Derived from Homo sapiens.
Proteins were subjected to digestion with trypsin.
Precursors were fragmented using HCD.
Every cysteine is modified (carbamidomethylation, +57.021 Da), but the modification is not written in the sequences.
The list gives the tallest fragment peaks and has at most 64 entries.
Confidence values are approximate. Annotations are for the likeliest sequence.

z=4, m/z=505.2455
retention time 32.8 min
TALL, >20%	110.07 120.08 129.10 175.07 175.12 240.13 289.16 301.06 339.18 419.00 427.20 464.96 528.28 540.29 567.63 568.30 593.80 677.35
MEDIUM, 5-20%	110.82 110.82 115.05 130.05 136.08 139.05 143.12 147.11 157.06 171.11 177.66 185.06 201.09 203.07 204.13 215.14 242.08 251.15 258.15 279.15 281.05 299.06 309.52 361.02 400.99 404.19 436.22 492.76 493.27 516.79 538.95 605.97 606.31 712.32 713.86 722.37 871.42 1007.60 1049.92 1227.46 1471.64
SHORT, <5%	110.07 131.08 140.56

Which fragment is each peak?
175.12 -> y_1 +R, 427.20 -> y_3 +HD, 540.29 -> y_4 +I, 677.35 -> y_5 +H, 339.18 -> y_5(2+), 871.42 -> y_7 +GH, 436.22 -> y_7(2+), 492.76 -> y_8(2+) +I, 528.28 -> y_9(2+) +A, 593.80 -> y_10(2+) +M, 722.37 -> y_12(2+) +EK, 567.63 -> y_15(3+) +SGL, 605.97 -> y_16(3+) +D, 203.07 -> b_2 +DS, 713.86 -> y_12-NH3(2+), 185.06 -> b_2-H2O, 175.07 -> a_2, 143.12 -> int GL-CO, 171.11 -> int GL, 240.13 -> int EK-H2O, 251.15 -> int HI, 258.15 -> int EK, 110.07 -> H immonium, 493.27 -> y_8(2+)+i, 606.31 -> y_16(3+)+i

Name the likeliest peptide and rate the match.
* DSDSGLEKMAIGHHIHDR | 0.99

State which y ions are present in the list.
y1, y3, y4, y5, y7, y8, y9, y10, y12, y15 and y16.

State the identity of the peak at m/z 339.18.
m/z 339.18: y_5(2+), the last 5 residues (HIHDR), charge 2+.